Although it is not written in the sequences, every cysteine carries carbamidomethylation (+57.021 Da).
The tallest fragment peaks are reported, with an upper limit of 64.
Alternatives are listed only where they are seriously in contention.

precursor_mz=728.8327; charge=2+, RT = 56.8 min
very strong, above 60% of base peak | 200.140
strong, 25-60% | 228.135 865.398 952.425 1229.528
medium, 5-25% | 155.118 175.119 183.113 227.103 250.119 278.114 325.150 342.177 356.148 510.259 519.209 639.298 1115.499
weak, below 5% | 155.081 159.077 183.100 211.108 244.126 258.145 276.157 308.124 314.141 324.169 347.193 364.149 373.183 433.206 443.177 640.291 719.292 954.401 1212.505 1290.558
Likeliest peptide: NINYSPEEYAEK
ID confidence: 99%
Other contenders: none
Mods: none | Formula: C64H93N15O24 | Calculated mass: 1455.6518 Da | Error: -0.6 ppm | Cleavages seen: 8 of 11 | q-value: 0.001 | Protein match: Fucoxanthin chl a/c protein, lhca clade (Lhca2, B8BUU4) | Residues: 185-196 | Measured neutral mass: 1455.651 Da | Peptide ends: one end was not made by the enzyme | Order not fixed by the main ion series: N1-I2, P6-E7, E11-K12
Identified fragments:
200.140 → a2
865.398 → y7
228.135 → b2
952.425 → y8
1229.528 → y10
342.177 → b3
510.259 → y4
356.148 → internal PEE
1115.499 → y9
278.114 → internal NY
639.298 → y5
250.119 → internal NY-CO
227.103 → internal PE
325.150 → b3-NH3
519.209 → internal PEEY
347.193 → y3
211.108 → b2-NH3
258.145 → y2-H2O
1212.505 → y10-NH3
276.157 → y2
719.292 → internal PEEYAE
433.206 → y7^2
443.177 → internal SPEE
324.169 → b3-H2O
364.149 → internal EYA

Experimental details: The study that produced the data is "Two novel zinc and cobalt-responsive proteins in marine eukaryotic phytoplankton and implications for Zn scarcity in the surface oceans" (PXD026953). Experimental condition: organism: Thalassiosira pseudonana; strain: CCMP1335; material: whole cells; treatment: cobalt added (no zinc); time: log phase; medium: EDTA-buffered trace metal seawater medium. Cleaved with trypsin. The mass spectrometer used for acquisition was Q Exactive.